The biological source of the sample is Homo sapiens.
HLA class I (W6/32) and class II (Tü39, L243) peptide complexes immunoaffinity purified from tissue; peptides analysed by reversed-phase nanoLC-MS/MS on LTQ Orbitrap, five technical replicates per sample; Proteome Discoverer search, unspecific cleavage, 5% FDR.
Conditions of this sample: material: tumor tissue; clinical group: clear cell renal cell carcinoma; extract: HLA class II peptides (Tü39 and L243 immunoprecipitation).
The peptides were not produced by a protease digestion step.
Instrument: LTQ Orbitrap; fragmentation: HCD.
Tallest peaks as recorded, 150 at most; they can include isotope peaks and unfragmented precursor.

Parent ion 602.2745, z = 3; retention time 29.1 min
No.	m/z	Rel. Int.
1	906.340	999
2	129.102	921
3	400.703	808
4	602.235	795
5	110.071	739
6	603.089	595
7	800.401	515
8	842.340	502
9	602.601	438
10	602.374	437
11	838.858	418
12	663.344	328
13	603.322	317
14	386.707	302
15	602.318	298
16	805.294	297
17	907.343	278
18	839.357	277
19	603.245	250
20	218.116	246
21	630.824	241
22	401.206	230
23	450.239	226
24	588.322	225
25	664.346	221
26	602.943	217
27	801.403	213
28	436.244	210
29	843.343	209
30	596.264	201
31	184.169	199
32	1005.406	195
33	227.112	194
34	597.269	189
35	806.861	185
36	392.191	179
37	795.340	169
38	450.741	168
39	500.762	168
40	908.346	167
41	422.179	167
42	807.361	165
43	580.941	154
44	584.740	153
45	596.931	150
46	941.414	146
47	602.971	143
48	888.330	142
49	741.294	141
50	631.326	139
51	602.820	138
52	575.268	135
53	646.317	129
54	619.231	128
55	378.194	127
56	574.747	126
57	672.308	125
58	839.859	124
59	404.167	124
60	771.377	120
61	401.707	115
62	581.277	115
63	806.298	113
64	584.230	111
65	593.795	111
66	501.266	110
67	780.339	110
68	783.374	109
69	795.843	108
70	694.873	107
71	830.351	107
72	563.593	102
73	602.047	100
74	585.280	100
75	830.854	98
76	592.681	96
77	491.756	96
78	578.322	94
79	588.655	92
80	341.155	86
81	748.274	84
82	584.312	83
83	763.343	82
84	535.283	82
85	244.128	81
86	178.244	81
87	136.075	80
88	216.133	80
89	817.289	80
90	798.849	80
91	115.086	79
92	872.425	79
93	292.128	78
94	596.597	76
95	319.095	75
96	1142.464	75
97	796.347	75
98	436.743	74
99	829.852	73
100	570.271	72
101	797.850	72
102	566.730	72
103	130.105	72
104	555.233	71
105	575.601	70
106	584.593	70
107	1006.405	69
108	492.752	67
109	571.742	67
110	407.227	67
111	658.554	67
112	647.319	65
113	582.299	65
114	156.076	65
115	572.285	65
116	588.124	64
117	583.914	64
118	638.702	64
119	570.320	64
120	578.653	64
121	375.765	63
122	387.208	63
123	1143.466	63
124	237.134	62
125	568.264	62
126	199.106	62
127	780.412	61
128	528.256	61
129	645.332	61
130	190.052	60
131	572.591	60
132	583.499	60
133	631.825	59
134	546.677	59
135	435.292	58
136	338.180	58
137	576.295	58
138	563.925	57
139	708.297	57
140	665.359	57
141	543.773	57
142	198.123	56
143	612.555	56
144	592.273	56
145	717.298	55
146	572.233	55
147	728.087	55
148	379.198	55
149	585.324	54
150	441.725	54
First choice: KSGVYQHVTGEMM(+15.99)GGHA - likely, 65%; or KSGVYQHVTGEM(+15.99)MGGHA - long shot, 35%
Protein: Cathepsin B (CTSB, P07858)
Position in protein: 263-279
Protein's organism: Homo sapiens
Explained peaks for the first candidate: 110.07 Imm-H, 136.08 Imm-Y, 198.12 b2-H2O, 199.11 b2-NH3, 216.13 b2, 227.11 y2, 237.13 internal-HV, 244.13 internal-SGV, 292.13 internal-YQ, 338.18 internal-HVT, 341.16 y4, 392.19 b7-NH3^2+, 400.70 b7^2+, 401.21 b7^2+ M+1, 401.71 b7^2+ M+2, 441.73 b8-NH3^2+, 450.24 b8^2+, 450.74 b8^2+ M+1, 491.76 b9-H2O^2+, 500.76 b9^2+, 501.27 b9^2+ M+1, 528.26 internal-VYQH, 535.28 b5, 555.23 y6-CH4SO, 571.74 y11^2+, 580.94 precursor-CH4SO^3+, 581.28 precursor-CH4SO^3+ M+1, 585.28 b11-NH3^2+, 593.80 b11^2+, 596.26 precursor-H2O^3+, 596.60 precursor-H2O^3+ M+1, 596.93 precursor-H2O^3+ M+2, 597.27 precursor-H2O^3+ M+3, 619.23 y6, 645.33 b6-H2O, 646.32 b6-NH3, 647.32 b6-NH3 M+1, 663.34 b6, 664.35 b6 M+1, 665.36 b6 M+2, 708.30 y13-H2O^2+, 717.30 y13^2+, 741.29 y8-CH4SO, 748.27 y7, 763.34 y15-CH4SO^2+, 783.37 b7-NH3, 795.34 y15^2+, 795.84 y15^2+ M+1, 796.35 y15^2+ M+2, 800.40 b7, 801.40 b7 M+1, 805.29 y8, 806.30 y8 M+1, 806.86 y16-CH4SO^2+, 807.36 y16-CH4SO^2+ M+1, 829.85 y16-H2O^2+, 830.35 y16-NH3^2+, 830.85 y16-NH3^2+ M+1, 838.86 y16^2+, 839.36 y16^2+ M+1, 839.86 y16^2+ M+2, 842.34 y9-CH4SO, 843.34 y9-CH4SO M+1, 888.33 y9-H2O, 906.34 y9, 907.34 y9 M+1, 908.35 y9 M+2, 941.41 y10-CH4SO, 1005.41 y10, 1006.41 y10 M+1, 1142.46 y11, 1143.47 y11 M+1